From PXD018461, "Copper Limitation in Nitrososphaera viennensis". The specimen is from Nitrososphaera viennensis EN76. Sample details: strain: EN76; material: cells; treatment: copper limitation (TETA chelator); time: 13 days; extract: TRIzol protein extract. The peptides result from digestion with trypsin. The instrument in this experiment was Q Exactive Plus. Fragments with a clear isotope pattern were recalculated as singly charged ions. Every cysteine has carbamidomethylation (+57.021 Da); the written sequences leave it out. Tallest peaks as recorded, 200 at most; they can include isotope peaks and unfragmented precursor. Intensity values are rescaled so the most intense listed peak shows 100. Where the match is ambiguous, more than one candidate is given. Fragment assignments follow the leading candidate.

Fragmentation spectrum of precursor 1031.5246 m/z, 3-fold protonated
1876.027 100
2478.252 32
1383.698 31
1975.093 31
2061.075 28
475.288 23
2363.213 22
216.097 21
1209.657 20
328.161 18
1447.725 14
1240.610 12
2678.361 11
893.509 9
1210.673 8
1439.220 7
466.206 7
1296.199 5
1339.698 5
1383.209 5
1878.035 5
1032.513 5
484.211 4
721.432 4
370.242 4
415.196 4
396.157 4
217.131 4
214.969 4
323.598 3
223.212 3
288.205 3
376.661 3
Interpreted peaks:
mz,ion
475.288,y4
721.432,y6
893.509,y8
1876.027,y17
1975.093,y18
2363.213,y21
2478.252,y22
1296.199,y23 2+
2678.361,y24
1339.698,y24 2+
1383.209,y25 2+
328.161,b3
415.196,b4
484.211,b5-H2O
216.097,internal-QS
Candidate: AQQSSIDCEVVPTERGSELLATFVSQIK - 0.90
Monoisotopic mass: 3091.5496 Da | Precursor error: +0.8 ppm | Bond coverage: 10 of 27 | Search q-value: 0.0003